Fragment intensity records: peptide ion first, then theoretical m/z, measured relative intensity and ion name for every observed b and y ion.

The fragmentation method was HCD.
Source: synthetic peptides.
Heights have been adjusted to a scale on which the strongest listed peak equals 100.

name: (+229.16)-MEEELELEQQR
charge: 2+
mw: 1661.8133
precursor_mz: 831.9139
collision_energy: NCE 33
peaks:
- [175.12, 91, "y1"]
- [303.18, 17, "y2"]
- [361.21, 71, "b1"]
- [431.24, 93, "y3"]
- [490.25, 65, "b2"]
- [560.28, 17, "y4"]
- [619.30, 46, "b3"]
- [673.36, 66, "y5"]
- [748.34, 80, "b4"]
- [802.41, 25, "y6"]
- [861.42, 56, "b5"]
- [915.49, 33, "y7"]
- [990.47, 100, "b6"]
- [1044.53, 26, "y8"]
- [1103.55, 36, "b7"]
- [1173.57, 24, "y9"]
- [1232.59, 37, "b8"]
- [1302.62, 25, "y10"]
- [1360.65, 7, "b9"]
- [1488.71, 9, "b10"]

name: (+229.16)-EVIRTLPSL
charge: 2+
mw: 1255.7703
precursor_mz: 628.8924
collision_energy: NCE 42
peaks:
- [132.10, 4, "y1"]
- [219.13, 34, "y2"]
- [316.19, 100, "y3"]
- [359.21, 58, "b1"]
- [364.24, 52, "b4(2+)"]
- [414.76, 34, "b5(2+)"]
- [429.27, 7, "y4"]
- [458.28, 82, "b2"]
- [471.30, 19, "b6(2+)"]
- [519.83, 12, "b7(2+)"]
- [563.35, 26, "b8(2+)"]
- [571.37, 52, "b3"]
- [686.42, 14, "y6"]
- [727.47, 5, "b4"]
- [799.50, 9, "y7"]
- [828.51, 4, "b5"]
- [898.57, 27, "y8"]
- [941.60, 7, "b6"]

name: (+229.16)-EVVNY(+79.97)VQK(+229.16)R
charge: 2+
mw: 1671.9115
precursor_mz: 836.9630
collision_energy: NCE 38
peaks:
- [175.12, 48, "y1"]
- [359.21, 100, "b1"]
- [458.28, 71, "b2"]
- [532.38, 9, "y2"]
- [557.35, 32, "b3"]
- [608.33, 7, "y7(2+)"]
- [657.86, 16, "y8(2+)"]
- [660.44, 8, "y3"]
- [671.39, 22, "b4"]
- [749.91, 27, "b8(2+)"]
- [914.42, 18, "b5"]
- [1002.53, 10, "y5"]
- [1013.49, 10, "b6"]
- [1116.58, 21, "y6"]
- [1141.55, 10, "b7"]
- [1215.64, 24, "y7"]
- [1314.71, 18, "y8"]

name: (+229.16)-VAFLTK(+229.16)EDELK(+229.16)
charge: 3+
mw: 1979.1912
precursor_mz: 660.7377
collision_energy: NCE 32
peaks:
- [329.24, 34, "b1"]
- [376.28, 23, "y1"]
- [400.28, 17, "b2"]
- [489.36, 15, "y2"]
- [547.34, 11, "b3"]
- [559.87, 12, "b6(2+)"]
- [610.37, 18, "y6(2+)"]
- [618.40, 52, "y3"]
- [624.39, 28, "b7(2+)"]
- [681.91, 100, "b8(2+)"]
- [717.43, 17, "y8(2+)"]
- [733.43, 13, "y4"]
- [746.43, 18, "b9(2+)"]
- [761.48, 4, "b5"]
- [790.97, 25, "y9(2+)"]
- [802.97, 14, "b10(2+)"]
- [826.49, 67, "y10(2+)"]
- [862.47, 7, "y5"]

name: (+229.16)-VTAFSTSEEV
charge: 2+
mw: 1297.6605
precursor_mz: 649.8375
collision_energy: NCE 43
peaks:
- [118.09, 14, "y1"]
- [247.13, 1, "y2"]
- [329.24, 28, "b1"]
- [430.29, 33, "b2"]
- [501.32, 100, "b3"]
- [648.39, 68, "b4"]
- [735.42, 29, "b5"]
- [836.47, 7, "b6"]
- [923.50, 5, "b7"]
- [1052.55, 3, "b8"]

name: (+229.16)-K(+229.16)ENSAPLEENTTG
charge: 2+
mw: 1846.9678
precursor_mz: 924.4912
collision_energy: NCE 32
peaks:
- [177.09, 5, "y2"]
- [278.13, 4, "y3"]
- [543.32, 19, "b6(2+)"]
- [587.43, 9, "b1"]
- [599.86, 42, "b7(2+)"]
- [664.38, 74, "b8(2+)"]
- [716.47, 8, "b2"]
- [728.91, 86, "b9(2+)"]
- [785.93, 100, "b10(2+)"]
- [830.51, 10, "b3"]
- [836.45, 41, "b11(2+)"]
- [860.40, 14, "y8"]
- [886.98, 11, "b12(2+)"]
- [917.55, 20, "b4"]
- [988.58, 73, "b5"]
- [1085.64, 3, "b6"]
- [1198.72, 14, "b7"]
- [1327.76, 14, "b8"]
- [1456.80, 8, "b9"]
- [1570.85, 3, "b10"]